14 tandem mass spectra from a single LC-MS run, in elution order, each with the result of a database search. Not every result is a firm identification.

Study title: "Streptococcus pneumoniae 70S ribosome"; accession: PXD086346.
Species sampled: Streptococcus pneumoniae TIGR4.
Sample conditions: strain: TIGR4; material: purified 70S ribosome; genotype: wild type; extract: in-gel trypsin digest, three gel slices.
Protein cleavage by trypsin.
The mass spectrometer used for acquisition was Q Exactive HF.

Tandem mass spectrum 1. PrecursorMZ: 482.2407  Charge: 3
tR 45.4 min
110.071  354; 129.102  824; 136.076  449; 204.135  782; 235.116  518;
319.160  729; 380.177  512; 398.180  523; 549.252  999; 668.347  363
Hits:
1. HPYINASLTEDGK	probable, 90%
PTMs: none
Molecular formula: C63H97N17O22
Monoisotopic mass: 1443.6994 Da
Backbone bonds with an ion: 5 of 12
Marked peaks:
110.071  354 (H immonium); 129.102  824 (y1-H2O); 136.076  449 (Y immonium); 204.135  782 (y2); 235.116  518 (b2);
319.160  729 (y3); 380.177  512 (b3-H2O); 398.180  523 (b3); 549.252  999 (y5); 668.347  363 (?)

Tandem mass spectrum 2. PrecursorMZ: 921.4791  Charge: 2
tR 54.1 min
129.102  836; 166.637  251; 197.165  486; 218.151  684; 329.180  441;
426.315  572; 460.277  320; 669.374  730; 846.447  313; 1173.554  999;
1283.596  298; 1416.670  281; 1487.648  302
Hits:
1. KLLAGADPDDGTEVIEAK	probable, 90%
PTMs: none
Molecular formula: C79H132N20O30
Monoisotopic mass: 1840.9418 Da
Backbone bonds with an ion: 6 of 17
Marked peaks:
129.102  836 (y1-H2O); 166.637  251 (?); 197.165  486 (?); 218.151  684 (y2); 329.180  441 (y3-H2O);
426.315  572 (b4); 460.277  320 (y4); 669.374  730 (?); 846.447  313 (y8); 1173.554  999 (y11);
1283.596  298 (b13); 1416.670  281 (y14); 1487.648  302 (?)

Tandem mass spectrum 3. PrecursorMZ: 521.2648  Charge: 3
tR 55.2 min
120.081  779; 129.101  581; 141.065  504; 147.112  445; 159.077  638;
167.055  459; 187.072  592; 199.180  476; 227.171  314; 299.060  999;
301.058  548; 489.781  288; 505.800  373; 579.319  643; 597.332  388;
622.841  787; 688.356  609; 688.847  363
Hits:
1. GEMSFVGTRPEVPR	probable, 90%
PTMs: none
Molecular formula: C67H108N20O21S
Monoisotopic mass: 1560.7719 Da
Backbone bonds with an ion: 5 of 13
Marked peaks:
120.081  779 (F immonium); 129.101  581 (?); 141.065  504 (?); 147.112  445 (?); 159.077  638 (a2);
167.055  459 (?); 187.072  592 (b2); 199.180  476 (?); 227.171  314 (?); 299.060  999 (?);
301.058  548 (?); 489.781  288 (?); 505.800  373 (y9++); 579.319  643 (y10++); 597.332  388 (y5);
622.841  787 (y11++); 688.356  609 (y12++); 688.847  363 (?)

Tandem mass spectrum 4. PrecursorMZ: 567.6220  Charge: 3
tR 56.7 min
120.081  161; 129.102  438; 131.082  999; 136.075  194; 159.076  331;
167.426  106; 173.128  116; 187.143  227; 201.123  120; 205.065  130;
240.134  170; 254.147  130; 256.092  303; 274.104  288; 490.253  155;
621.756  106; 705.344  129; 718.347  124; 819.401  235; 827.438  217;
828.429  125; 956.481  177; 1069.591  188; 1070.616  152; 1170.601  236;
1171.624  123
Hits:
1. SADGTVTIEYFNQKK	probable, 90%
PTMs: none
Molecular formula: C75H117N19O26
Monoisotopic mass: 1699.8417 Da
Backbone bonds with an ion: 5 of 14
Marked peaks:
120.081  161 (F immonium); 129.102  438 (y1-H2O); 131.082  999 (a2); 136.075  194 (Y immonium); 159.076  331 (b2);
167.426  106 (?); 173.128  116 (internal TV-CO); 187.143  227 (?); 201.123  120 (internal TV); 205.065  130 (?);
240.134  170 (?); 254.147  130 (?); 256.092  303 (b3-H2O); 274.104  288 (b3); 490.253  155 (?);
621.756  106 (?); 705.344  129 (?); 718.347  124 (?); 819.401  235 (?); 827.438  217 (y6);
828.429  125 (?); 956.481  177 (y7); 1069.591  188 (?); 1070.616  152 (?); 1170.601  236 (y9);
1171.624  123 (?)

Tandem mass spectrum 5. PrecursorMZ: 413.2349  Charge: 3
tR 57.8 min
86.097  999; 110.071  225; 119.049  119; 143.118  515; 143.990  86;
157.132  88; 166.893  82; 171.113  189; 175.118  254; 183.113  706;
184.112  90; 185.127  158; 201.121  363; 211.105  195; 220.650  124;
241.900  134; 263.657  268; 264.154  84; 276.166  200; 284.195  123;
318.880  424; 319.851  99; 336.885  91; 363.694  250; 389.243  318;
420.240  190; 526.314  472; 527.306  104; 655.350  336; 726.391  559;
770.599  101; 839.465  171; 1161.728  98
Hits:
1. EVGLLAEHLTR	secure, 99%
PTMs: none
Molecular formula: C54H92N16O17
Monoisotopic mass: 1236.6826 Da
Backbone bonds with an ion: 6 of 10
Marked peaks:
86.097  999 (L/I immonium); 110.071  225 (H immonium); 119.049  119 (?); 143.118  515 (internal GL-CO); 143.990  86 (?);
157.132  88 (internal LA-CO); 166.893  82 (?); 171.113  189 (internal GL); 175.118  254 (y1); 183.113  706 (?);
184.112  90 (?); 185.127  158 (internal LA); 201.121  363 (a2); 211.105  195 (b2-H2O); 220.650  124 (?);
241.900  134 (?); 263.657  268 (y4++); 264.154  84 (?); 276.166  200 (y2); 284.195  123 (internal GLL);
318.880  424 (?); 319.851  99 (?); 336.885  91 (?); 363.694  250 (y6++); 389.243  318 (?);
420.240  190 (y7++); 526.314  472 (y4); 527.306  104 (?); 655.350  336 (y5); 726.391  559 (y6);
770.599  101 (?); 839.465  171 (y7); 1161.728  98 (?)

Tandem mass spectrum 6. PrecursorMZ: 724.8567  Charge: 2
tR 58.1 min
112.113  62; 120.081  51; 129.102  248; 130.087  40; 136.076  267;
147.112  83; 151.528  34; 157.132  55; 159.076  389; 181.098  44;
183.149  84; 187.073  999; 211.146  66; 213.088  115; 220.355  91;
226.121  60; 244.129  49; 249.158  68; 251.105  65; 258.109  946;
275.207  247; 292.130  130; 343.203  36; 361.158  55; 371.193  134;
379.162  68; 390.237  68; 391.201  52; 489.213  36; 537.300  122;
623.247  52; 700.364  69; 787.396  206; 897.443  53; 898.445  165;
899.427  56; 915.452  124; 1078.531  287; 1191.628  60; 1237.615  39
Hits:
1. DAALYQSYFDKK	secure, 99%
PTMs: none
Molecular formula: C67H97N15O21
Monoisotopic mass: 1447.6983 Da
Backbone bonds with an ion: 10 of 11
Marked peaks:
112.113  62 (?); 120.081  51 (F immonium); 129.102  248 (y1-H2O); 130.087  40 (y1-NH3); 136.076  267 (Y immonium);
147.112  83 (y1); 151.528  34 (?); 157.132  55 (?); 159.076  389 (a2); 181.098  44 (?);
183.149  84 (?); 187.073  999 (b2); 211.146  66 (?); 213.088  115 (?); 220.355  91 (?);
226.121  60 (?); 244.129  49 (internal DK); 249.158  68 (?); 251.105  65 (?); 258.109  946 (b3);
275.207  247 (y2); 292.130  130 (internal YQ); 343.203  36 (?); 361.158  55 (?); 371.193  134 (b4);
379.162  68 (internal YQS); 390.237  68 (y3); 391.201  52 (?); 489.213  36 (?); 537.300  122 (y4);
623.247  52 (?); 700.364  69 (y5); 787.396  206 (y6); 897.443  53 (y7-H2O); 898.445  165 (y7-NH3);
899.427  56 (?); 915.452  124 (y7); 1078.531  287 (y8); 1191.628  60 (y9); 1237.615  39 (?)

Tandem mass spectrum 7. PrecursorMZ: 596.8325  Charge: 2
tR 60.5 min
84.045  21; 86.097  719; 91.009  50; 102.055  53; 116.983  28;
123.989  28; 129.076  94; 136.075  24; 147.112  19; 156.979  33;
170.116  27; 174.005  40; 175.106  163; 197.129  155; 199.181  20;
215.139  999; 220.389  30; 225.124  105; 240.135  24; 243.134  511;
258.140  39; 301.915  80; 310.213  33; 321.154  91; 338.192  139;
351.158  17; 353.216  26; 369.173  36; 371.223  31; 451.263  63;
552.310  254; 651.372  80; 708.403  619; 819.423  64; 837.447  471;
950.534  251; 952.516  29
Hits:
1. EIIEGVTIYR	secure, 99%
PTMs: none
Molecular formula: C54H89N13O17
Monoisotopic mass: 1191.6499 Da
Backbone bonds with an ion: 6 of 9
Marked peaks:
84.045  21 (E-H2O immonium); 86.097  719 (L/I immonium); 91.009  50 (?); 102.055  53 (a1); 116.983  28 (?);
123.989  28 (?); 129.076  94 (?); 136.075  24 (Y immonium); 147.112  19 (?); 156.979  33 (?);
170.116  27 (?); 174.005  40 (?); 175.106  163 (?); 197.129  155 (?); 199.181  20 (?);
215.139  999 (a2); 220.389  30 (?); 225.124  105 (b2-H2O); 240.135  24 (?); 243.134  511 (b2);
258.140  39 (?); 301.915  80 (?); 310.213  33 (?); 321.154  91 (y2-NH3); 338.192  139 (?);
351.158  17 (?); 353.216  26 (?); 369.173  36 (?); 371.223  31 (?); 451.263  63 (y3);
552.310  254 (y4); 651.372  80 (y5); 708.403  619 (y6); 819.423  64 (y7-H2O); 837.447  471 (y7);
950.534  251 (y8); 952.516  29 (?)

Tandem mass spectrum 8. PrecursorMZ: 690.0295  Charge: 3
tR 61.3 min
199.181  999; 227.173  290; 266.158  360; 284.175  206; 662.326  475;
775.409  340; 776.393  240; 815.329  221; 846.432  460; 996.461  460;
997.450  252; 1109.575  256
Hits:
1. IIESGTHEELLALGGTYHK	probable, 90%
PTMs: none
Molecular formula: C92H146N24O30
Monoisotopic mass: 2067.0637 Da
Backbone bonds with an ion: 6 of 18
Marked peaks:
199.181  999 (a2); 227.173  290 (b2); 266.158  360 (y2-H2O); 284.175  206 (y2); 662.326  475 (y6);
775.409  340 (y7); 776.393  240 (y14-NH3++); 815.329  221 (?); 846.432  460 (y8); 996.461  460 (b9);
997.450  252 (?); 1109.575  256 (?)

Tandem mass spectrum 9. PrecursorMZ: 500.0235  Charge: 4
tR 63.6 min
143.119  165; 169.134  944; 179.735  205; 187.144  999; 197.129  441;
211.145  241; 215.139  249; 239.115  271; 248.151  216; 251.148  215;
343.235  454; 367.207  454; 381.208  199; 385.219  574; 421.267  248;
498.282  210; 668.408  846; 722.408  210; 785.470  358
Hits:
1. IPVYDGDKDNVIGIIHTK	uncertain, 60%
Marked peaks:
143.119  165 (?); 169.134  944 (?); 179.735  205 (?); 187.144  999 (?); 197.129  441 (?);
211.145  241 (b2); 215.139  249 (?); 239.115  271 (?); 248.151  216 (?); 251.148  215 (?);
343.235  454 (?); 367.207  454 (y3-H2O); 381.208  199 (?); 385.219  574 (y3); 421.267  248 (?);
498.282  210 (?); 668.408  846 (y6); 722.408  210 (?); 785.470  358 (?)

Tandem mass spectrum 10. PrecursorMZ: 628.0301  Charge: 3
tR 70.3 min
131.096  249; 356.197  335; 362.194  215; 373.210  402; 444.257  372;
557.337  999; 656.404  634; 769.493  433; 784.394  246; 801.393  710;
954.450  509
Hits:
1. IRTEEATIQALVIAPTR	probable, 90%
PTMs: none
Molecular formula: C82H144N24O26
Monoisotopic mass: 1881.0684 Da
Backbone bonds with an ion: 4 of 16
Marked peaks:
131.096  249 (?); 356.197  335 (y3-NH3); 362.194  215 (?); 373.210  402 (?); 444.257  372 (y4);
557.337  999 (y5); 656.404  634 (y6); 769.493  433 (y7); 784.394  246 (b7-NH3); 801.393  710 (?);
954.450  509 (?)

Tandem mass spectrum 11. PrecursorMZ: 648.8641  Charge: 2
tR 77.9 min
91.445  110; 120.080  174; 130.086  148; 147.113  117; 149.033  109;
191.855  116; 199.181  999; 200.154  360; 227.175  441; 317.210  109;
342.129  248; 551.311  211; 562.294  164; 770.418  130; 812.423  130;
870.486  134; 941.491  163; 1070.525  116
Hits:
1. ILEATFASFGIK	probable, 90%
PTMs: none
Molecular formula: C62H97N13O17
Monoisotopic mass: 1295.7125 Da
Backbone bonds with an ion: 5 of 11
Marked peaks:
91.445  110 (?); 120.080  174 (F immonium); 130.086  148 (y1-NH3); 147.113  117 (y1); 149.033  109 (?);
191.855  116 (?); 199.181  999 (a2); 200.154  360 (?); 227.175  441 (b2); 317.210  109 (?);
342.129  248 (?); 551.311  211 (y5); 562.294  164 (?); 770.418  130 (?); 812.423  130 (?);
870.486  134 (y8); 941.491  163 (y9); 1070.525  116 (?)

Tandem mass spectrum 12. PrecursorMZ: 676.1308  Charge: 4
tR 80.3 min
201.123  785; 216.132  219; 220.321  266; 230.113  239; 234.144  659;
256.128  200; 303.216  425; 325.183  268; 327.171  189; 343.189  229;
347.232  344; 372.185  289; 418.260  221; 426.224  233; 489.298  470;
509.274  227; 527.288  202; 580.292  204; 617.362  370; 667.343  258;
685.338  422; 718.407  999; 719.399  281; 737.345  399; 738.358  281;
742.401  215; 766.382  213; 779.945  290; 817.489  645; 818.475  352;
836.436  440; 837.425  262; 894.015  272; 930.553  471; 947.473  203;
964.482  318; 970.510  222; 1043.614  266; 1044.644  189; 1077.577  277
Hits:
1. VATATTASVLDIANSDKLLVTQAAISK	probable, 90%
PTMs: none
Molecular formula: C117H205N31O41
Monoisotopic mass: 2700.4909 Da
Backbone bonds with an ion: 10 of 26
Marked peaks:
201.123  785 (y4-NH3++); 216.132  219 (y2-H2O); 220.321  266 (?); 230.113  239 (internal TQ); 234.144  659 (y2);
256.128  200 (?); 303.216  425 (?); 325.183  268 (b4-H2O); 327.171  189 (?); 343.189  229 (?);
347.232  344 (y3); 372.185  289 (internal TQAA); 418.260  221 (y4); 426.224  233 (?); 489.298  470 (y5);
509.274  227 (?); 527.288  202 (b6-H2O); 580.292  204 (?); 617.362  370 (y6); 667.343  258 (?);
685.338  422 (b8-H2O); 718.407  999 (y7); 719.399  281 (?); 737.345  399 (?); 738.358  281 (?);
742.401  215 (?); 766.382  213 (?); 779.945  290 (y15++); 817.489  645 (y8); 818.475  352 (?);
836.436  440 (?); 837.425  262 (?); 894.015  272 (y17++); 930.553  471 (y9); 947.473  203 (?);
964.482  318 (?); 970.510  222 (?); 1043.614  266 (?); 1044.644  189 (?); 1077.577  277 (?)

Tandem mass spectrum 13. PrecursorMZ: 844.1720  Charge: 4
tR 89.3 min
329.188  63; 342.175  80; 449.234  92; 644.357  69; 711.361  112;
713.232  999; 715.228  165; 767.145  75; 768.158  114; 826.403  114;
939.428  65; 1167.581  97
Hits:
1. GILNISDTVTAVNDQTFDSSKDLIDYVSSQK	uncertain, 60%
Marked peaks:
329.188  63 (?); 342.175  80 (?); 449.234  92 (y4); 644.357  69 (?); 711.361  112 (y6);
713.232  999 (?); 715.228  165 (?); 767.145  75 (?); 768.158  114 (?); 826.403  114 (y7);
939.428  65 (?); 1167.581  97 (y10)

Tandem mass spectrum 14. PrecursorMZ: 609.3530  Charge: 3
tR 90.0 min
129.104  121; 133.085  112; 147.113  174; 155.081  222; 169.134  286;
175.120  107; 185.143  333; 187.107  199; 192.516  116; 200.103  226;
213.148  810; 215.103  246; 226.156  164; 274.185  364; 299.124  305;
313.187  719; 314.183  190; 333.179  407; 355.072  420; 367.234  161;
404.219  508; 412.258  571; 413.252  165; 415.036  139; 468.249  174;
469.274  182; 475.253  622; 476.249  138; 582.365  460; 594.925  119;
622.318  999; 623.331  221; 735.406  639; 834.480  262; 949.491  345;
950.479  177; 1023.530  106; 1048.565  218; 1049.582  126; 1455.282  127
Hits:
1. IAQVIGPVVDVLFAAGEK	secure, 99%
PTMs: none
Molecular formula: C85H140N20O24
Monoisotopic mass: 1825.0349 Da
Backbone bonds with an ion: 12 of 17
Marked peaks:
129.104  121 (y1-H2O); 133.085  112 (?); 147.113  174 (y1); 155.081  222 (internal GP); 169.134  286 (?);
175.120  107 (?); 185.143  333 (?); 187.107  199 (internal VD-CO); 192.516  116 (?); 200.103  226 (internal AQ);
213.148  810 (?); 215.103  246 (internal VD); 226.156  164 (?); 274.185  364 (?); 299.124  305 (?);
313.187  719 (b3); 314.183  190 (?); 333.179  407 (y3); 355.072  420 (?); 367.234  161 (internal VIGP);
404.219  508 (y4); 412.258  571 (b4); 413.252  165 (?); 415.036  139 (?); 468.249  174 (?);
469.274  182 (?); 475.253  622 (y5); 476.249  138 (?); 582.365  460 (b6); 594.925  119 (?);
622.318  999 (y6); 623.331  221 (?); 735.406  639 (y7); 834.480  262 (y8); 949.491  345 (y9);
950.479  177 (?); 1023.530  106 (?); 1048.565  218 (y10); 1049.582  126 (?); 1455.282  127 (?)